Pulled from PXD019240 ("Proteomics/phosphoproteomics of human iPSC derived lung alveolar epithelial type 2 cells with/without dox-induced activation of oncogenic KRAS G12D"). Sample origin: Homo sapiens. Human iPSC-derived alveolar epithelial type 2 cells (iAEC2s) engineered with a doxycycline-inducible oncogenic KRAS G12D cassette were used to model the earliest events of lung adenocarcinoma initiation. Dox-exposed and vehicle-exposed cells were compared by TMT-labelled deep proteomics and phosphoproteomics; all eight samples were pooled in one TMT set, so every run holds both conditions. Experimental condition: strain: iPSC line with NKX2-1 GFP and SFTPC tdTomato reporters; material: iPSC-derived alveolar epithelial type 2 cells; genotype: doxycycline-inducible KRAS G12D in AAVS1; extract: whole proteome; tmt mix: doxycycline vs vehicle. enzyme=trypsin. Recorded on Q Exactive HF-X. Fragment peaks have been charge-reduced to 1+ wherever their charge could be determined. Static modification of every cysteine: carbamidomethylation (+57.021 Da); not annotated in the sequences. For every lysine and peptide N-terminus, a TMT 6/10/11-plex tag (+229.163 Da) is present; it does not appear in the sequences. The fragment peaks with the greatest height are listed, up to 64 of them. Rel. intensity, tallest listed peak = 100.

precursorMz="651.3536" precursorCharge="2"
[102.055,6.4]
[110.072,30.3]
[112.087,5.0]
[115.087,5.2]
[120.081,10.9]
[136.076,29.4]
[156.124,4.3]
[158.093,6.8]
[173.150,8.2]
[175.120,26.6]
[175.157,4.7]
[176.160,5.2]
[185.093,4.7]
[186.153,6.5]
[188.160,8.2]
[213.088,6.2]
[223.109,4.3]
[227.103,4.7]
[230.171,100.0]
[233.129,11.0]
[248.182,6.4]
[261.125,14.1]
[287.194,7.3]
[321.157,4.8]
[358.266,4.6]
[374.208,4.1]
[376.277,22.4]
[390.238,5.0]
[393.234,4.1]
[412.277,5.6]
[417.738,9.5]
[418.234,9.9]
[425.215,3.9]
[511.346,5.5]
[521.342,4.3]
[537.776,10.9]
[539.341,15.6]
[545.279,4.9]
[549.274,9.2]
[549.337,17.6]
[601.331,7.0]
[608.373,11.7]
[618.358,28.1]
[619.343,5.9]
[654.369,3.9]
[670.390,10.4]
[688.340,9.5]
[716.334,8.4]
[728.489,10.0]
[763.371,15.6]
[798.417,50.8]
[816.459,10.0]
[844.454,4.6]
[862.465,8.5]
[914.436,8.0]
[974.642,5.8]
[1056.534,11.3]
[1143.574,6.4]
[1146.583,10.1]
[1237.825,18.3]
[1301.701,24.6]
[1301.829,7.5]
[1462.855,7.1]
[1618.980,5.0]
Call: GMMVDYK
Certainty: confident
Calculated mass: 1300.6925 Da; Explained intensity: 33%; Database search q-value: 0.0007; Source protein: CLK4-associating serine/arginine rich protein (CLASRP, Q8N2M8); Position in protein: 14-20
Annotation: imm(Y) = 136.076; cleaved tag = 230.171; b1 = 287.194; y1-H2O = 358.266; y1 = 376.277; a2 = 390.238; b2 = 418.234; y2 = 539.341; b3 = 549.274; y3 = 654.369; b5 = 763.371; precursor = 1301.701